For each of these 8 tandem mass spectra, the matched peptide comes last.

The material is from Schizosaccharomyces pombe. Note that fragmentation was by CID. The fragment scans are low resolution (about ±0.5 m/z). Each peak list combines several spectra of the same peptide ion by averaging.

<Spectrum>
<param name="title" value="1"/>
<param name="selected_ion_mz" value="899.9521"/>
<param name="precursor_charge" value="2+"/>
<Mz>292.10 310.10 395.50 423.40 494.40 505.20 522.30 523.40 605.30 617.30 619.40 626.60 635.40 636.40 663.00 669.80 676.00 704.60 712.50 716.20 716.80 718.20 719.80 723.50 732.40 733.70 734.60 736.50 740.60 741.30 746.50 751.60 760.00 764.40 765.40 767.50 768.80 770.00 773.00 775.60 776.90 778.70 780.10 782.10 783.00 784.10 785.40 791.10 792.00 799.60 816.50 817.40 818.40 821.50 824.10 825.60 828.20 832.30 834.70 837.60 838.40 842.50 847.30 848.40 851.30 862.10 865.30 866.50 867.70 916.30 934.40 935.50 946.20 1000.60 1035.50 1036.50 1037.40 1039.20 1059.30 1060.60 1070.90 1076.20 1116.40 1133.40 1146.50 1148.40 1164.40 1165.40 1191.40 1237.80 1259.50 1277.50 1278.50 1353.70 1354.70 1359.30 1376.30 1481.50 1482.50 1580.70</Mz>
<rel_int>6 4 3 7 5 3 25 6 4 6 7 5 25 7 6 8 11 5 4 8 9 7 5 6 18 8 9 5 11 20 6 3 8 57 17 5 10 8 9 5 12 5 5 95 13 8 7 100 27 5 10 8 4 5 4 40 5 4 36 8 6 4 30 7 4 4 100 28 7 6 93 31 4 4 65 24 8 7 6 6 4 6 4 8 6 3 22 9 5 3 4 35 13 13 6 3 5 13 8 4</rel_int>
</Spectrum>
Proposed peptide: GDHIVIETPGGGGYGAVSI
Confidence in the match: 99%
Other contenders: none found
Residues the ladder does not order: G1-H3, I4-V5, P9-G11, G13-Y14, G15-A16
Matched peaks: 292.10 [b(3)-H2O] | 310.10 [b(3)] | 522.30 [b(5)] | 523.40 [b(5) M+1] | 617.30 [b(6)-H2O] | 635.40 [b(6)] | 636.40 [b(6) M+1] | 723.50 [y(8)] | 741.30 [b(16)++] | 764.40 [b(7)] | 765.40 [b(7) M+1] | 791.10 [b(17)++] | 834.70 [b(18)++] | 847.30 [b(8)-H2O] | 848.40 [b(8)-H2O M+1] | 865.30 [b(8)] | 934.40 [y(11)] | 935.50 [y(11) M+1] | 1035.50 [y(12)] | 1036.50 [y(12) M+1] | 1133.40 [b(12)] | 1146.50 [y(13)-H2O] | 1164.40 [y(13)] | 1165.40 [y(13) M+1] | 1259.50 [y(14)-H2O] | 1277.50 [y(14)] | 1278.50 [y(14) M+1] | 1353.70 [b(14)] | 1354.70 [b(14) M+1] | 1481.50 [b(16)] | 1482.50 [b(16) M+1] | 1580.70 [b(17)]

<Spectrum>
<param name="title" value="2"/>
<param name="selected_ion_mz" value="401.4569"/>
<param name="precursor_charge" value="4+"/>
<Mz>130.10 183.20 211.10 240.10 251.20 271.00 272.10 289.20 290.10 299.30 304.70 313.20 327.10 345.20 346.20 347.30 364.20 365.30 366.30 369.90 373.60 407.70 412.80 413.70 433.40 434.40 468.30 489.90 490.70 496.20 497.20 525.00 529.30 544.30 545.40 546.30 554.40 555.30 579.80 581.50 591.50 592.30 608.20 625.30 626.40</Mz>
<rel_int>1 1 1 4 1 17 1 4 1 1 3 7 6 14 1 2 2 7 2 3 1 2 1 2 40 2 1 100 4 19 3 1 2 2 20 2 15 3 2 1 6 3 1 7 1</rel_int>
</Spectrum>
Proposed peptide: HINMEISRAQFEK
Confidence in the match: 99%
Other contenders: none found
Residues the ladder does not order: H1-N3, S7-K13
Matched peaks: 313.20 [b(5)++] | 347.30 [b(3)-H2O] | 365.30 [b(3)] | 366.30 [b(3) M+1] | 433.40 [y(7)++] | 489.90 [y(8)++] | 496.20 [b(4)] | 497.20 [b(4) M+1] | 545.40 [y(9)-H2O++] | 554.40 [y(9)++] | 625.30 [b(5)] | 626.40 [b(5) M+1]

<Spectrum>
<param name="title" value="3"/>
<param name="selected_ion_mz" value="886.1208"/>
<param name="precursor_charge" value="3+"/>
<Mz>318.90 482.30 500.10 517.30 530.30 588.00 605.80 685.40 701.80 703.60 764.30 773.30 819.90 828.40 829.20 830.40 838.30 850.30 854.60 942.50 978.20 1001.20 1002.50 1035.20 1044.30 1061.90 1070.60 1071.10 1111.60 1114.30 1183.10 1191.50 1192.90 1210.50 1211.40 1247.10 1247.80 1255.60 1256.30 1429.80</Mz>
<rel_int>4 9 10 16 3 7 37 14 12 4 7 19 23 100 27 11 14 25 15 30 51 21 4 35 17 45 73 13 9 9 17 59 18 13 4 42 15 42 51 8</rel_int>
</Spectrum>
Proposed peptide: DRPENPLQFLGQFLLDANANQQK
Confidence in the match: 90%
Other contenders: none found
Residues the ladder does not order: D1-R2, P3-L10, G11-F13, L15-D16, N20-Q21
Matched peaks: 500.10 [y(4)-NH3] | 517.30 [y(4)] | 588.00 [y(5)] | 605.80 [b(10)++] | 773.30 [y(7)] | 819.90 [b(14)-NH3++ or b(14)-H2O++] | 828.40 [b(14)++] | 942.50 [b(16)++] | 978.20 [b(17)++] | 1001.20 [y(9)] | 1035.20 [b(18)++] | 1061.90 [b(19)-H2O++ or b(19)-NH3++] | 1070.60 [b(19)++] | 1114.30 [y(10)] | 1191.50 [b(21)++] | 1192.90 [y(21)++] | 1210.50 [b(10)] | 1211.40 [b(10) M+1] | 1255.60 [b(22)++]

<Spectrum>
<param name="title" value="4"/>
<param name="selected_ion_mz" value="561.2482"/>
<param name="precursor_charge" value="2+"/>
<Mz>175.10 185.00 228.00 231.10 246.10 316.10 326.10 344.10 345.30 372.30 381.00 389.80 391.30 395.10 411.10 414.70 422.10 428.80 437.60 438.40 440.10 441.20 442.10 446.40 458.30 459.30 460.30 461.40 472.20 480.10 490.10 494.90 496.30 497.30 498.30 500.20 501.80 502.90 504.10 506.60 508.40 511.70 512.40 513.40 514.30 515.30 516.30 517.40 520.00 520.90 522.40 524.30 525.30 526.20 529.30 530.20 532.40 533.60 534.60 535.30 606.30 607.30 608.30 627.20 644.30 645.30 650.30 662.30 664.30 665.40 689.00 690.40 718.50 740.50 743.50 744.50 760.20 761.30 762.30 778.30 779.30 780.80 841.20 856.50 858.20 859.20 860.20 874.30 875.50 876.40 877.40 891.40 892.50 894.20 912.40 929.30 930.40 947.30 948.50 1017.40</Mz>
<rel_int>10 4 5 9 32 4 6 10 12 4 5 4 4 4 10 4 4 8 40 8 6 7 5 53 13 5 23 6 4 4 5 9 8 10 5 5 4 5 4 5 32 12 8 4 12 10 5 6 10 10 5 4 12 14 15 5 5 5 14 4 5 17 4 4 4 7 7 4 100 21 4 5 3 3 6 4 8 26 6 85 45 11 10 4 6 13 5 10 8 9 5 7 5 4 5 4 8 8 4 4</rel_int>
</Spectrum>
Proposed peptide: DDLNGM[Oxidation]DVAR
Confidence in the match: 99%
Other contenders: none found
Residues the ladder does not order: none
Matched peaks: 175.10 [y(1)] | 231.10 [b(2)] | 246.10 [y(2)] | 316.10 [a(3)] | 326.10 [b(3)-H2O] | 344.10 [b(3)] | 345.30 [y(3)] | 440.10 [b(4)-H2O] | 441.20 [b(4)-NH3] | 446.40 [y(8)++] | 458.30 [b(4)] | 459.30 [b(4) M+1] | 460.30 [y(4)] | 461.40 [y(4) M+1] | 497.30 [b(5)-H2O] | 607.30 [y(5)] | 608.30 [y(5) M+1] | 644.30 [b(6)-H2O] | 645.30 [b(6)-NH3] | 662.30 [b(6)] | 664.30 [y(6)] | 665.40 [y(6) M+1] | 760.20 [b(7)-NH3 or y(7)-H2O] | 761.30 [y(7)-NH3] | 762.30 [y(7)-NH3 M+1] | 778.30 [y(7)] | 779.30 [y(7) M+1] | 859.20 [b(8)-NH3] | 860.20 [b(8)-NH3 M+1] | 876.40 [b(8)] | 877.40 [b(8) M+1] | 891.40 [y(8)] | 892.50 [y(8) M+1] | 929.30 [b(9)-H2O] | 930.40 [b(9)-NH3] | 947.30 [b(9)]

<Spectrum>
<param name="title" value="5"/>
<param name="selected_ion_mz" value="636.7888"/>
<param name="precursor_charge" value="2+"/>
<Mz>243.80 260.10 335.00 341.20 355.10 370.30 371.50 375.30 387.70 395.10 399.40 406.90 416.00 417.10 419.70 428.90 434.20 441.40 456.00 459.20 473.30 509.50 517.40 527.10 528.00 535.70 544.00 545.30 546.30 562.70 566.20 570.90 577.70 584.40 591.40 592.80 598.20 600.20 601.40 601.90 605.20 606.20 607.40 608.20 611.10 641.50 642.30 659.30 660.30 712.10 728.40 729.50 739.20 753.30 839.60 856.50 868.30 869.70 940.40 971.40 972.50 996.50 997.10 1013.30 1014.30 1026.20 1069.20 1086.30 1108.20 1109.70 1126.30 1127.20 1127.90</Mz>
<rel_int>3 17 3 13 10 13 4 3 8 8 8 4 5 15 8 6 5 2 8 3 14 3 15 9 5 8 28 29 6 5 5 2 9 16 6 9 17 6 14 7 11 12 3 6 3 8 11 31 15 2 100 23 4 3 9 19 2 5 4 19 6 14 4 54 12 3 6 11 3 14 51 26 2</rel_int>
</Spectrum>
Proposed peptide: DADDQNPEQIK
Confidence in the match: 99%
Other contenders: none found
Residues the ladder does not order: D1-A2, E8-Q9
Matched peaks: 260.10 [y(2)] | 370.30 [y(3)-H2O] | 417.10 [b(4)] | 428.90 [y(7)++] | 517.40 [y(4)] | 527.10 [b(5)-H2O] | 544.00 [y(9)++] | 545.30 [b(5)] | 546.30 [b(5) M+1] | 642.30 [b(6)-NH3] | 659.30 [b(6)] | 660.30 [b(6) M+1] | 728.40 [y(6)] | 729.50 [y(6) M+1] | 739.20 [b(7)-NH3] | 856.50 [y(7)] | 868.30 [b(8)-NH3] | 971.40 [y(8)] | 972.50 [y(8) M+1] | 1013.30 [b(9)] | 1014.30 [b(9) M+1] | 1086.30 [y(9)] | 1126.30 [b(10)] | 1127.20 [b(10) M+1]

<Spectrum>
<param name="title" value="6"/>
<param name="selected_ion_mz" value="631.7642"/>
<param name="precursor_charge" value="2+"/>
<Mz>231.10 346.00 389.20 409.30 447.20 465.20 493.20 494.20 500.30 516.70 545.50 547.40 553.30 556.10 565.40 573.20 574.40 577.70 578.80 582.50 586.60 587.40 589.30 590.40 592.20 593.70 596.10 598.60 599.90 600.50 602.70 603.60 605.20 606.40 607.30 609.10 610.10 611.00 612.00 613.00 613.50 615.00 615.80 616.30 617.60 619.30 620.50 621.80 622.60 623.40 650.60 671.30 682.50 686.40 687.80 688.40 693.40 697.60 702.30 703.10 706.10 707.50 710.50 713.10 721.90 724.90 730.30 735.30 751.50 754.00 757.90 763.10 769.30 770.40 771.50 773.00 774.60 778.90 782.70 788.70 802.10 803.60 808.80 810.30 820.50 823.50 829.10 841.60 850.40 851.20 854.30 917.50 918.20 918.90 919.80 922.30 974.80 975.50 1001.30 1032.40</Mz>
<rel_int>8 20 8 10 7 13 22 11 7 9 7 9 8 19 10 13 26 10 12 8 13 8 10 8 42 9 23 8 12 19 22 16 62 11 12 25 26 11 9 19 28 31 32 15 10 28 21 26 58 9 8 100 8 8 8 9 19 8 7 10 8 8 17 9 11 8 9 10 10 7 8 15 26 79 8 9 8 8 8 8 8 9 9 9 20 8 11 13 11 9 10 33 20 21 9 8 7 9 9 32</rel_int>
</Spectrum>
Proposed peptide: DDDFVDFFDK
Confidence in the match: 99%
Other contenders: none found
Residues the ladder does not order: D6-F7, D9-K10
Matched peaks: 231.10 [b(2)] | 346.00 [b(3)] | 409.30 [y(3)] | 465.20 [a(4)] | 493.20 [b(4)] | 592.20 [b(5)] | 622.60 [parent-H2O++] | 671.30 [y(5)] | 770.40 [y(6)] | 771.50 [y(6) M+1] | 854.30 [b(7)] | 917.50 [y(7)] | 1001.30 [b(8)] | 1032.40 [y(8)]

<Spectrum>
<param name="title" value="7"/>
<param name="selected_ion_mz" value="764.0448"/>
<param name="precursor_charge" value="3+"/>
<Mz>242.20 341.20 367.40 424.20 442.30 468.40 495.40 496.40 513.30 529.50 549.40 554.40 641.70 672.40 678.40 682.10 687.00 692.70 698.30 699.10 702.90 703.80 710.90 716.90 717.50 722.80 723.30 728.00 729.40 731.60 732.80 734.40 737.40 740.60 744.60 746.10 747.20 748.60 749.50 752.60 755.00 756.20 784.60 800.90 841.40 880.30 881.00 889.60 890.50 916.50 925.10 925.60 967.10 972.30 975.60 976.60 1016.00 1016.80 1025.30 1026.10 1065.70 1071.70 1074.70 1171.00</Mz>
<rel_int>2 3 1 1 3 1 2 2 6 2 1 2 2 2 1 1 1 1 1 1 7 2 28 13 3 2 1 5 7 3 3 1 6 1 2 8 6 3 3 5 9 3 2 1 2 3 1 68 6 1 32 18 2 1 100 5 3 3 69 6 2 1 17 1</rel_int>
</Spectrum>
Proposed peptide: AAVVTAPIASTHESNYEESVSK
Confidence in the match: 90%
Other contenders: none found
Residues the ladder does not order: P7-K22
Matched peaks: 242.20 [b(3)] | 341.20 [b(4)] | 442.30 [b(5)] | 495.40 [b(6)-H2O] | 513.30 [b(6)] | 710.90 [y(20)-H2O+++] | 889.60 [y(16)++] | 925.10 [y(17)++] | 975.60 [y(18)++] | 1016.00 [y(19)-H2O++] | 1025.30 [y(19)++] | 1074.70 [y(20)++]

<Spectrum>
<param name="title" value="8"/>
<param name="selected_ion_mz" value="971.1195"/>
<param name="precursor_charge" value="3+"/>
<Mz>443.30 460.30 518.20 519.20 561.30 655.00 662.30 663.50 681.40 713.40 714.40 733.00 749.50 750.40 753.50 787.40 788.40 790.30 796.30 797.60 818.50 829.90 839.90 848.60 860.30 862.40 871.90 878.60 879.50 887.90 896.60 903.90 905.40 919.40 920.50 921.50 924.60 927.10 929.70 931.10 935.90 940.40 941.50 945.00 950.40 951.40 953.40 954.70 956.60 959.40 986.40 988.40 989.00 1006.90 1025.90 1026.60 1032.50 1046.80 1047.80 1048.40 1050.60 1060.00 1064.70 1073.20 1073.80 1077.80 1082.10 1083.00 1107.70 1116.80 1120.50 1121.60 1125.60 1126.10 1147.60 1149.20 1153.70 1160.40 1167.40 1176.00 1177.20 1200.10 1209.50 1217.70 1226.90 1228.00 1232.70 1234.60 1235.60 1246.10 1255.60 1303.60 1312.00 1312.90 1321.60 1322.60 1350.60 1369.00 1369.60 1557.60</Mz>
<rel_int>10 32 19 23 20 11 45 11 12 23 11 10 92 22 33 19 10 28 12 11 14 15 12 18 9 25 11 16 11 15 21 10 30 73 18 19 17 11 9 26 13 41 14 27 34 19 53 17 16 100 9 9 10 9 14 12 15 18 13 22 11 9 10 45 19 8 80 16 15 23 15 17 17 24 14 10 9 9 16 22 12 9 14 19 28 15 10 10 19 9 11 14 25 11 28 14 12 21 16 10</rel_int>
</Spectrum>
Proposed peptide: FDSQKPDDDSVNEISSDLGLSTTGIDR
Confidence in the match: 99%
Other contenders: none found
Residues the ladder does not order: F1-K5, P6-D9, S10-I14, G24-D26
Matched peaks: 460.30 [y(4)] | 561.30 [y(5)] | 662.30 [y(6)] | 749.50 [y(7)] | 750.40 [y(7) M+1] | 790.30 [a(7)] | 862.40 [y(8)] | 905.40 [a(8)] | 919.40 [y(9)] | 920.50 [y(9) M+1] | 940.40 [b(17)++] | 1032.50 [y(10)] | 1048.40 [b(9)] | 1073.20 [b(20)-H2O++] | 1082.10 [b(20)++] | 1125.60 [b(21)++] | 1147.60 [y(11)] | 1153.70 [y(22)++] | 1176.00 [b(22)++] | 1217.70 [y(23)++ or b(23)-H2O++] | 1234.60 [y(12)] | 1321.60 [y(13)] | 1322.60 [y(13) M+1] | 1369.00 [b(26)++]